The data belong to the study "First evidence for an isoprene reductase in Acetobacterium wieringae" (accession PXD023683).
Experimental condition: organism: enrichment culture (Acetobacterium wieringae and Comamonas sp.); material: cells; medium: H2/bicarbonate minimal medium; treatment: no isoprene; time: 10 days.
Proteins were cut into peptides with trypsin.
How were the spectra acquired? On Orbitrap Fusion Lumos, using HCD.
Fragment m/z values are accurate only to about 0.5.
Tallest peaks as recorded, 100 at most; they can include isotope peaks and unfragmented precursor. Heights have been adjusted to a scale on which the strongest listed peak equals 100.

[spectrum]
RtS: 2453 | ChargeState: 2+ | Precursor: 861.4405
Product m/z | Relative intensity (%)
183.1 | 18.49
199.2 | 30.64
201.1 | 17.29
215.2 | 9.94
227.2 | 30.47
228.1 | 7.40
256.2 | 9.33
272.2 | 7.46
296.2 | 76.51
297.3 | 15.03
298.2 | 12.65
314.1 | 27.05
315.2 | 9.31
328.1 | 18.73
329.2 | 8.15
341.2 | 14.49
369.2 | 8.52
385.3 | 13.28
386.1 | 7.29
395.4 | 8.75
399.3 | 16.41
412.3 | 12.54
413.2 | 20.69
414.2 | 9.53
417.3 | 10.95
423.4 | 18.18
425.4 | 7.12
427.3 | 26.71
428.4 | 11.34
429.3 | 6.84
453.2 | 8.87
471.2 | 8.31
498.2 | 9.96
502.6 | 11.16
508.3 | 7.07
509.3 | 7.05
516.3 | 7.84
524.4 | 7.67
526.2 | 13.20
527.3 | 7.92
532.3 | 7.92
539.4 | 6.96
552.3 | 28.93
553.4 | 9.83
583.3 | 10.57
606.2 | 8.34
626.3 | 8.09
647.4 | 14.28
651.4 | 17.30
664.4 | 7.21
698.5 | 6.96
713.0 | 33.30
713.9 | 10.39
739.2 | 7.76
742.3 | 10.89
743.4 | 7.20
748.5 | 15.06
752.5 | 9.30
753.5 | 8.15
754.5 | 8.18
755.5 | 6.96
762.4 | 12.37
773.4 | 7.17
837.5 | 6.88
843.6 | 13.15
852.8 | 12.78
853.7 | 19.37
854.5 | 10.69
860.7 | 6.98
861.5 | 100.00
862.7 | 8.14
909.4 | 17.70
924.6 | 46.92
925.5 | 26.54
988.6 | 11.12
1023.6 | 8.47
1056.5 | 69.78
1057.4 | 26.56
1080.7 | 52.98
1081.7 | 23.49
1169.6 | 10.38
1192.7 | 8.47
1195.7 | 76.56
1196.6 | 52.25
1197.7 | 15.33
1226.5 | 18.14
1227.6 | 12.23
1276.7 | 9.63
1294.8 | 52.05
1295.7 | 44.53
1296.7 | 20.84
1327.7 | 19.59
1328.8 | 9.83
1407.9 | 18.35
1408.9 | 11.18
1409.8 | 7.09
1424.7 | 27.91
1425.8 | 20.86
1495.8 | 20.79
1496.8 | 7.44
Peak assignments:
mz,ion
417.3,y3
532.3,y4
647.4,y5
762.4,y6
909.4,y7
1056.5,y8
1169.6,y9
1226.5,y10
1327.7,y11
664.4,y11^2+
1424.7,y12
713.0,y12^2+
1495.8,y13
748.5,y13^2+
227.2,b2
395.4,b4
553.4,b6
199.2,a2
1057.4,y8 13C
1227.6,y10 13C
1328.8,y11 13C
1425.8,y12 13C
1496.8,y13 13C
Sequences that fit:
- IIAPTGIFFDDDIER - 99%
Monoisotopic mass: 1720.8672 Da | Error: -0.4 ppm | Share of listed intensity explained: 25% | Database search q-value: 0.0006 | Order not shown by the fragments: I13-R15